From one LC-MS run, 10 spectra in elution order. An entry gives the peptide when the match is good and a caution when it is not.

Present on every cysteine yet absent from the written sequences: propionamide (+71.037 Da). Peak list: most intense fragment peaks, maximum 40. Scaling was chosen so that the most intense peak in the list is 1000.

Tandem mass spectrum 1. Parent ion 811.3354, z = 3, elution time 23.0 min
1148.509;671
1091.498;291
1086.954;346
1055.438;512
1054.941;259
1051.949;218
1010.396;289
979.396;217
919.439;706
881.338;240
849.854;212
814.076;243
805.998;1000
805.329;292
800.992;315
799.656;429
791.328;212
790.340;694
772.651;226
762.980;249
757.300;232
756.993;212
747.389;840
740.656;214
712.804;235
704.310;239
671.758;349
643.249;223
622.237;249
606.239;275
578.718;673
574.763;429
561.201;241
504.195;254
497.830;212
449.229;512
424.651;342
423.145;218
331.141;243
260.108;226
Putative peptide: MQAQM(+31.99)QMQM(+15.99)QGGDGDGGALGHHV - very low, 20%; or MQAQM(+31.99)QM(+15.99)QMQGGDGDGGALGHHV - very low, 20%
Peak assignments for the first candidate: 260.108 is b2, 331.141 is b3, 449.229 is y4, 574.763 is y13 2+, 622.237 is b5, 747.389 is y8, 805.329 is precursor-H2O 3+, 881.338 is b7, 919.439 is y10, 1086.954 is y21 2+, 1091.498 is y12, 1148.509 is y13

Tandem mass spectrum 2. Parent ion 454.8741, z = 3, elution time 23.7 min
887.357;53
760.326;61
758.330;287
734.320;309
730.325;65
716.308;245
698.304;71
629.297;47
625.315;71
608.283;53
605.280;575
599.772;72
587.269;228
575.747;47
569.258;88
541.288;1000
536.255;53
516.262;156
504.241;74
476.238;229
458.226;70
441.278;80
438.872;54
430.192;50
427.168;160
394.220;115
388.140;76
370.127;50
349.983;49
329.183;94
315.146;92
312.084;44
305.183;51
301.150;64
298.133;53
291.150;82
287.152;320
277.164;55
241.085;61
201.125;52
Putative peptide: FRPDME(-18.01)EEEAK - very low, 15%; or FRPD(-18.01)MEEEEAK - very low, 15%
Peak assignments for the first candidate: 201.125 is y2-NH3, 241.085 is int E(-18.01)E, 287.152 is b2-NH3, 315.146 is b5-H2O 2+, 329.183 is y3-H2O, 370.127 is int E(-18.01)EE, 458.226 is y4-H2O, 476.238 is y4, 516.262 is b4, 587.269 is y5-H2O, 605.280 is y5, 629.297 is b5-H2O, 698.304 is y6-H2O, 716.308 is y6, 758.330 is b6, 887.357 is b7

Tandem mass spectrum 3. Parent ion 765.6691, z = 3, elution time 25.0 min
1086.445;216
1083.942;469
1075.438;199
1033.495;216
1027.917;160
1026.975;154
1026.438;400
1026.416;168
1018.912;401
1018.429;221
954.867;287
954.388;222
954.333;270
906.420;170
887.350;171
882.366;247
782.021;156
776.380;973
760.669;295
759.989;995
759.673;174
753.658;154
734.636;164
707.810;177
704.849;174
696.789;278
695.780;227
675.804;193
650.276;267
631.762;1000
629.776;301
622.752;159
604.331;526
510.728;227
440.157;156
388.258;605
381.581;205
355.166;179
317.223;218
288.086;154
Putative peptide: KDQGGYTMHQ(+0.98)DQEGDTDAGLK - low, 45%; or KDQ(+0.98)GGYTMHQDQEGDTDAGLK - low, 45%
Protein: Microtubule-associated protein tau (MAPT, P10636)
Peak assignments for the first candidate: 317.223 is y3, 355.166 is b3-NH3, 388.258 is y4, 604.331 is y6, 622.752 is b11-H2O 2+, 631.762 is b11 2+, 695.780 is b12 2+, 707.810 is y13 2+, 759.673 is precursor-H2O 3+, 759.989 is precursor-NH3 3+, 776.380 is y8, 954.388 is b17 2+, 1018.429 is b9, 1026.438 is y19 2+, 1033.495 is y10, 1075.438 is y20-NH3 2+, 1083.942 is y20 2+

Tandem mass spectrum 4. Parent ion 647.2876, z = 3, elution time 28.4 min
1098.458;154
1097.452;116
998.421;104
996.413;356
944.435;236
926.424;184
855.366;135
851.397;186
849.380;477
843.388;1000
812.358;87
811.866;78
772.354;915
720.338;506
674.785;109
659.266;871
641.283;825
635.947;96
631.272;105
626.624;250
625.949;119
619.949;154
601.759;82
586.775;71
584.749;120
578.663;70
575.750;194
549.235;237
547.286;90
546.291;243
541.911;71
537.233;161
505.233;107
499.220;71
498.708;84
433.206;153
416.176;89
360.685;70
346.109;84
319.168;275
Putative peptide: EREDEIATM(+15.99)ECINN(+0.98)GK - high, 95%
Modifications: oxidation on M9 and deamidation on N14
Precursor error: +5.7 ppm
Protein: 4-trimethylaminobutyraldehyde dehydrogenase (ALDH9A1, P49189)
Peak assignments: 416.176 is y4-NH3, 433.206 is y4, 498.708 is y8 2+, 537.233 is b9-H2O 2+, 546.291 is y5, 549.235 is y9 2+, 575.750 is y10-H2O 2+, 584.749 is y10 2+, 601.759 is b10-H2O 2+, 625.949 is precursor-CH4SO 3+, 631.272 is a5, 659.266 is b5, 720.338 is y6, 772.354 is b6, 843.388 is b7, 849.380 is y7, 926.424 is b8-H2O, 944.435 is b8, 996.413 is y8, 1097.452 is y9, 1098.458 is y9 iso1

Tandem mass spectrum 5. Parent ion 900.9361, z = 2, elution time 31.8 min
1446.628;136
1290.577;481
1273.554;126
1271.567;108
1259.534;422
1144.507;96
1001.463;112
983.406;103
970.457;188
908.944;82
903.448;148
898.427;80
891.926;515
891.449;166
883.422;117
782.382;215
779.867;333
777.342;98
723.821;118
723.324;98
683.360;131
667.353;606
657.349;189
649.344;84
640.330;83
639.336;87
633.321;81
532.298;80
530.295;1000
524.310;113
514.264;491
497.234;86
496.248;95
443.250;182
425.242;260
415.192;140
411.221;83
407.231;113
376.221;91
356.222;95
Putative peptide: no reliable match

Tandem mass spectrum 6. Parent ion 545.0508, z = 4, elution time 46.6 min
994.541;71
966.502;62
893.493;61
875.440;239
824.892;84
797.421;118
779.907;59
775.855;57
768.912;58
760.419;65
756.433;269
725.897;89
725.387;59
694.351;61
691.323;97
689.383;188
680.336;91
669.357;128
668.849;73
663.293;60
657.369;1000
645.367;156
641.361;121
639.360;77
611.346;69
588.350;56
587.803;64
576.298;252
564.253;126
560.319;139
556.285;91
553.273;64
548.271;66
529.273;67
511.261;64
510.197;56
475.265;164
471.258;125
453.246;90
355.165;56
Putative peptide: (+27.99)-VQSKIGSLDNITHVPGGGNKK - moderate, 75%; or VQSK(+27.99)IGSLDNITHVPGGGNKK - very low, 10%
Protein: Microtubule-associated protein tau (MAPT, P10636)
Peak assignments for the first candidate: 453.246 is b4-H2O, 471.258 is b4, 511.261 is int PGGGNK, 560.319 is y6, 611.346 is y12 2+, 641.361 is b6, 657.369 is y7, 668.849 is y13 2+, 725.387 is y14 2+, 756.433 is y8, 768.912 is y15 2+, 797.421 is y16 2+, 893.493 is y9, 994.541 is y10

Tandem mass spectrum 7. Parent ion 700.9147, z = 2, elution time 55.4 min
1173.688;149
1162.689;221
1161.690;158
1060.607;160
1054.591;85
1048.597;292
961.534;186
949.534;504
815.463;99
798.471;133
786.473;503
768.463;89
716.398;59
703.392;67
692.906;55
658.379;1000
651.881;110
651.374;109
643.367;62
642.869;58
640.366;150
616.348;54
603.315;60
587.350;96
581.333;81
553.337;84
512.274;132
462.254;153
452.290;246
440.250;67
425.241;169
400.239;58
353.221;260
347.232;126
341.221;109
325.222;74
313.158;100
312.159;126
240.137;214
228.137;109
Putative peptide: VQIQN(+0.98)KKVDISK - low, 45%; or VQIQ(+0.98)NKKVDISK - very low, 25%
Peak assignments for the first candidate: 228.137 is b2, 341.221 is b3, 347.232 is y3, 462.254 is y4, 587.350 is y10 2+, 642.869 is y11-NH3 2+, 643.367 is y11-NH3 2+ iso1, 651.374 is y11 2+, 651.881 is y11 2+ iso1, 1054.591 is b9, 1060.607 is y9, 1173.688 is y10

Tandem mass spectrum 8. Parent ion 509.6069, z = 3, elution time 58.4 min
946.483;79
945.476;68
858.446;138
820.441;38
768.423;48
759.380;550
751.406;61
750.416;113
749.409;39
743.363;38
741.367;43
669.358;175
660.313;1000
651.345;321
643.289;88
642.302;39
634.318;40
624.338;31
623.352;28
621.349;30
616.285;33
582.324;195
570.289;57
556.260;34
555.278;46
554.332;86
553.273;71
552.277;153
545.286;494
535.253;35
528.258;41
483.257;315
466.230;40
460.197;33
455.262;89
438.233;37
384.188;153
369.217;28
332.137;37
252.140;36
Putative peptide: VPTANVSVVDLT(-18.01)CR - high, 85%
Modifications: dehydration on T12
Precursor error: +4.3 ppm
Protein: Glyceraldehyde-3-phosphate dehydrogenase (GAPDH, P04406)
Peak assignments: 332.137 is y2-NH3, 369.217 is b4, 384.188 is int PTAN, 455.262 is a5, 466.230 is b5-NH3, 483.257 is b5, 528.258 is y4-NH3, 545.286 is y4, 554.332 is a6, 570.289 is int PTANVS, 582.324 is b6, 642.302 is y5-H2O, 643.289 is y5-NH3, 651.345 is b7-H2O, 660.313 is y5, 669.358 is b7, 741.367 is y6-H2O, 750.416 is b8-H2O, 751.406 is b8-NH3, 759.380 is y6, 768.423 is b8, 858.446 is y7, 945.476 is y8, 946.483 is y8 iso1

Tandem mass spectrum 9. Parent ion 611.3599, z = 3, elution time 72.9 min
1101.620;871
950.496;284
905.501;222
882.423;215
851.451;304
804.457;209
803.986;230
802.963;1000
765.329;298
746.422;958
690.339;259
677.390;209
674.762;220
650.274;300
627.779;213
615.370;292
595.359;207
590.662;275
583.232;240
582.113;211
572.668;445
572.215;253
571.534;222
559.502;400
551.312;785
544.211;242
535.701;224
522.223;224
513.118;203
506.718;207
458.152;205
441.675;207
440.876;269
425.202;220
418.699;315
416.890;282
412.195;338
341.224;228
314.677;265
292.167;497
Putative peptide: VQIVYKPVDLS(+27.99)KVTSK - very low, 15%; or VQIVYKPVDLSKVTS(+27.99)K - very low, 15%; or VQIVYKPVDLSKVT(+27.99)SK - very low, 5%
Peak assignments for the first candidate: 341.224 is b3, 551.312 is y10 2+, 615.370 is y11 2+, 677.390 is y6, 746.422 is y13 2+, 802.963 is y14 2+, 905.501 is y8, 1101.620 is y10

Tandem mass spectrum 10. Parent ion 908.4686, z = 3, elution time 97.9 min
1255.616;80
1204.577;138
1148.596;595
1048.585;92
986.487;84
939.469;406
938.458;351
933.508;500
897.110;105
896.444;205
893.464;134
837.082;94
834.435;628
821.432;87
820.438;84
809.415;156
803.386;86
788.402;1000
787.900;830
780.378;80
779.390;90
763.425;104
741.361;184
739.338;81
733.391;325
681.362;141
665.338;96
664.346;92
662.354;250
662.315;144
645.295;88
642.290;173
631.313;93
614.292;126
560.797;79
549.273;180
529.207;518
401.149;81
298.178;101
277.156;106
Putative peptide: YLLQYQEPIPCEQLVTALCDIK at M+1 - moderate, 65%; or YLLQYQEPIPCEQ(+0.98)LVTALCDIK - very low, 25%
Protein: Proteasome subunit alpha type-4 (PSMA4, P25789)
Peak assignments for the first candidate: 277.156 is b2, 401.149 is int PCE, 529.207 is int PCEQ, 549.273 is y4, 642.290 is int PCEQL, 662.354 is y5, 664.346 is b5-NH3, 681.362 is b5, 733.391 is y6, 741.361 is int PCEQLV, 779.390 is y13-NH3 2+, 787.900 is y13 2+, 788.402 is y13 2+ iso1, 809.415 is b6, 834.435 is y7, 933.508 is y8, 938.458 is b7, 939.469 is b7 iso1, 1148.596 is b9

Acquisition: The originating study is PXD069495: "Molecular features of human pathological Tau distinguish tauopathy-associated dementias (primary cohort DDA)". The sample under study is from Homo sapiens. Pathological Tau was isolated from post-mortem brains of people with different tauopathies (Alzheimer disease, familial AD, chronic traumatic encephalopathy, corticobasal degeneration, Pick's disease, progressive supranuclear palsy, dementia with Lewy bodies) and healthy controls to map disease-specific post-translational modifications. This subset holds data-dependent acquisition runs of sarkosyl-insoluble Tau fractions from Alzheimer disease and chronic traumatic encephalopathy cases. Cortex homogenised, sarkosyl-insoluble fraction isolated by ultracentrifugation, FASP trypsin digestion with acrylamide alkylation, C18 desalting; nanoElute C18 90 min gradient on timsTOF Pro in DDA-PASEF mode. Experimental condition: material: cerebral cortex; clinical group: Alzheimer disease; extract: sarkosyl-insoluble fraction. Enzyme: trypsin. Spectra were acquired on timsTOF Pro.